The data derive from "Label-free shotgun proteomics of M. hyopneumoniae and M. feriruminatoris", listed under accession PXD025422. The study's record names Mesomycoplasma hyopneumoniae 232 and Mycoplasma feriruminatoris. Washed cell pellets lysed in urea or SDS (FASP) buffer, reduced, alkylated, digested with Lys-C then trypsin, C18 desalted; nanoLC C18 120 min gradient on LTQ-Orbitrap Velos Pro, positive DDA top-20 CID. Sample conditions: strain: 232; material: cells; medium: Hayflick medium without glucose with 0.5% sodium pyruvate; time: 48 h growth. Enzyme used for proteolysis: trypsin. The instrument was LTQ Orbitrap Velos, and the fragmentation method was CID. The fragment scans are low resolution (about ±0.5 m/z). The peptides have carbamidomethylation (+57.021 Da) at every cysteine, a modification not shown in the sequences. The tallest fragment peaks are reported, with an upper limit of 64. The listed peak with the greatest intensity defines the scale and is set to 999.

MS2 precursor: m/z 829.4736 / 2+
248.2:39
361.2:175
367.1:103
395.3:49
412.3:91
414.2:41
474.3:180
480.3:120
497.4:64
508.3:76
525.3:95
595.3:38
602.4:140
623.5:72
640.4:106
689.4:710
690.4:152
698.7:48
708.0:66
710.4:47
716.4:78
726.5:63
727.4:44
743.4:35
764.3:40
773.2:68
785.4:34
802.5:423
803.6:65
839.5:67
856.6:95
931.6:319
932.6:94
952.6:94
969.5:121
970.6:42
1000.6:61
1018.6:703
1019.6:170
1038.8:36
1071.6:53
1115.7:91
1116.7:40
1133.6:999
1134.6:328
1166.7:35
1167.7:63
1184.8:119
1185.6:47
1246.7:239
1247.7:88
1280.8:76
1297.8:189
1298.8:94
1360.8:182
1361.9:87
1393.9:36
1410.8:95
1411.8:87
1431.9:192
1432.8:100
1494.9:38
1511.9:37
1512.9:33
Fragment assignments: 248.2 [y2 +TK] | 361.2 [y3 +I] | 474.3 [y4 +I] | 602.4 [y5 +Q] | 689.4 [y6 +S] | 802.5 [y7 +I] | 931.6 [y8 +E] | 1018.6 [y9 +S] | 1133.6 [y10 +D] | 1246.7 [y11 +L] | 1360.8 [y12 +N] | 1431.9 [y13 +A] | 716.4 [y13²⁺] | 773.2 [y14²⁺ +L] | 412.3 [b4] | 525.3 [b5 +L] | 640.4 [b6 +D] | 727.4 [b7 +S] | 856.6 [b8 +E] | 969.5 [b9 +I] | 1184.8 [b11 +SQ] | 1297.8 [b12 +I] | 1410.8 [b13 +I] | 1511.9 [b14 +T] | 1000.6 [y9-H2O] | 395.3 [b4-NH3] | 508.3 [b5-NH3] | 623.5 [b6-NH3] | 710.4 [b7-NH3] | 839.5 [b8-NH3] | 1166.7 [b11-H2O] | 1167.7 [b11-NH3] | 1280.8 [b12-NH3] | 1494.9 [b14-NH3] | 497.4 [a5] | 690.4 [y6 13C] | 803.6 [y7 13C] | 932.6 [y8 13C] | 970.6 [b9 13C] | 1019.6 [y9 13C] | 1134.6 [y10 13C] | 1185.6 [b11 13C] | 1247.7 [y11 13C] | 1298.8 [b12 13C] | 1361.9 [y12 13C] | 1411.8 [b13 13C] | 1432.8 [y13 13C] | 1512.9 [b14 13C]
Ranking:
  LLANLDSEISQIITK (99%)
Modifications: none
Calculated mass: 1656.9298 Da
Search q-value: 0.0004
Order not shown by the fragments: none